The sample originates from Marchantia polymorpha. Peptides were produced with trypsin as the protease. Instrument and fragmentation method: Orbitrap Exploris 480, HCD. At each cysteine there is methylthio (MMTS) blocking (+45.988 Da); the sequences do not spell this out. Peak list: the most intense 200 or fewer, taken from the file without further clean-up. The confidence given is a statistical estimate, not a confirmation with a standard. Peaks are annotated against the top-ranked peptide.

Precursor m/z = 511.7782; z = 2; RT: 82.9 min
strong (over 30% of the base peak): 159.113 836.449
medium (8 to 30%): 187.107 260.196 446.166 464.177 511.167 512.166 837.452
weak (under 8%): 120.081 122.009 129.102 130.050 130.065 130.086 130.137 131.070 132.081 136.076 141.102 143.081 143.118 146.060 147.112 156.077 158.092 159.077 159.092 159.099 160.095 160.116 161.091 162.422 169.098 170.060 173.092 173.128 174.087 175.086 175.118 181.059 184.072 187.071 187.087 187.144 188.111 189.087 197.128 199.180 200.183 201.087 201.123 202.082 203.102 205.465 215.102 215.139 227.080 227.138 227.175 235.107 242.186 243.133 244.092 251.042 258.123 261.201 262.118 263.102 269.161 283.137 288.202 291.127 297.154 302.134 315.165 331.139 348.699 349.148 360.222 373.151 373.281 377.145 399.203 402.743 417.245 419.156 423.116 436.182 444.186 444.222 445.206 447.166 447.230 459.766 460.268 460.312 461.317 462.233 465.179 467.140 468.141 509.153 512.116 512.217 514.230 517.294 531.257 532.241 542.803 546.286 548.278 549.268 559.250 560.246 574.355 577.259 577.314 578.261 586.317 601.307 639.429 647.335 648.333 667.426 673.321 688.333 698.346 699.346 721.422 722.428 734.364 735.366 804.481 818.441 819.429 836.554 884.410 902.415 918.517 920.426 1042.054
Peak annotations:
120.08	immonium F
129.10	y1-H2O
130.09	y1-NH3
147.11	y1
159.11	a2
160.12	a2 13C
169.10	b2-H2O
173.13	int(SI-CO)
174.09	int(NS-CO)
184.07	int(NS-H2O)
187.11	b2
188.11	b2 13C
199.18	int(IL-CO)
200.18	int(IL-CO) 13C
201.12	int(SI)
202.08	int(NS)
215.10	int(VD)
227.18	int(IL)
235.11	int(DF-CO)
242.19	y2-H2O
260.20	y2
261.20	y2 13C
262.12	int(FN)
263.10	int(DF)
297.15	int(NSI-H2O)
302.13	b3
315.17	int(NSI)
331.14	int(FNS-H2O)
349.15	int(FNS)
373.28	y3
377.15	int(DFN)
460.31	y4
461.32	y4 13C
462.23	int(FNSI)
464.18	int(DFNS)
465.18	int(DFNS) 13C
574.36	y5
721.42	y6
722.43	y6 13C
818.44	y7-H2O
819.43	y7-NH3
836.45	y7
837.45	y7 13C
Leading candidate: SVDFNSILK
Conf.: secure, 99%
Other candidates: none
Modifications: none | Molecular formula: C46H75N11O15 | Theoretical neutral mass: 1021.5444 Da | Precursor error: -2.5 ppm | Share of listed intensity explained: 63% | Bonds covered: 7 of 8 | Species: Marchantia polymorpha | Observed mass: 1021.542 Da